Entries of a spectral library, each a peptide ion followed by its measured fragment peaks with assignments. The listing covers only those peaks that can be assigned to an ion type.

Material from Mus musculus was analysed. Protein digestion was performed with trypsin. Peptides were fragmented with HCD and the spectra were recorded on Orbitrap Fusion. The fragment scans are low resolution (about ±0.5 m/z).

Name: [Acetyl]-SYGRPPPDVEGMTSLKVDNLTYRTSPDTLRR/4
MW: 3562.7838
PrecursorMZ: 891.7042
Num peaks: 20
136.1 5 immonium Y
175.1 23 y1
427.3 3 y3-NH3
506.3 23 b4
507.2 9 b4 iso1
545.4 7 y4
599.4 9 b11++
797.2 16 y13++ or b7
887.4 100 parent-H2O++++
904.2 23 y15++
912.5 15 b8
968.2 20 y16++
986.7 13 b18++
1007.4 22 b27+++
1020.6 15 y27+++
1068.4 20 y18++
1118.8 14 y19++
1131.0 46 b30+++
1212.9 6 y21++
1328.6 5 b12
Reliability: confident